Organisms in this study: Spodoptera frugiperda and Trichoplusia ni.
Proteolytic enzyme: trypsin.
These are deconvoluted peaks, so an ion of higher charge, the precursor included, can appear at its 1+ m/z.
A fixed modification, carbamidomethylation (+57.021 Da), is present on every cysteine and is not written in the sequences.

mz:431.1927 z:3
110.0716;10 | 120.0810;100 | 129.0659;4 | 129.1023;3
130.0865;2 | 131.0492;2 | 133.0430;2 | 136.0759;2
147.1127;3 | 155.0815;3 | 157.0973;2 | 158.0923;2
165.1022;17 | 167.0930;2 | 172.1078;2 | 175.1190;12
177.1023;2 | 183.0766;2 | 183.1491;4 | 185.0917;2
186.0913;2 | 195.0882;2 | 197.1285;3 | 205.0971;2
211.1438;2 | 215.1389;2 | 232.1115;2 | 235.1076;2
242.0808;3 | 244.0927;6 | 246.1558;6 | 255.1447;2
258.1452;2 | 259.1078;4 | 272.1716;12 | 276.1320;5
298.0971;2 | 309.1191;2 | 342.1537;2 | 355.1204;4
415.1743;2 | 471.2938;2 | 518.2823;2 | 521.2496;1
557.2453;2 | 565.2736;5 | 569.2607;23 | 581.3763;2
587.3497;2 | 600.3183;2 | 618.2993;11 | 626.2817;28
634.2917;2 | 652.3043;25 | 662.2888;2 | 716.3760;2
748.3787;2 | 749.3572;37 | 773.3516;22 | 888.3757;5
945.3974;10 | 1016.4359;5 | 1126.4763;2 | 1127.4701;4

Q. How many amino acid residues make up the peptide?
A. A total of 11 residues.

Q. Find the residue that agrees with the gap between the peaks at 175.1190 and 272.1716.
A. A gap of 97.0526 fits proline (P), residue mass 97.0528.

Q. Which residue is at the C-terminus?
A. Arginine, R.

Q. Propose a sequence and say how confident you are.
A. FQAGDFGHCPR
Assignment confidence: very high
Lower-ranked matches: n/a

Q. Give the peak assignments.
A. 110.0716 -> immonium H, 120.0810 -> immonium F, 129.0659 -> internal-AG, 133.0430 -> immonium C(cam), 158.0923 -> y1-NH3+, 167.0930 -> internal-GH-CO, 175.1190 -> y1+, 177.1023 -> internal-FG-CO, 195.0882 -> internal-GH, 205.0971 -> internal-FG, 244.0927 -> internal-AGD, 255.1447 -> y2-NH3+, 259.1078 -> b2-NH3+, 272.1716 -> y2+, 276.1320 -> b2+, 298.0971 -> internal-HC, 342.1537 -> internal-FGH, 355.1204 -> internal-GHC, 415.1743 -> y3-NH3+, 569.2607 -> y4+, 626.2817 -> y5+, 773.3516 -> y6+, 888.3757 -> y7+, 945.3974 -> y8+, 1016.4359 -> y9+, 1126.4763 -> y10-H2O+, 1127.4701 -> y10-NH3+

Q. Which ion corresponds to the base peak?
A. mz=120.0810; ion=immonium F; description=the immonium ion of phenylalanine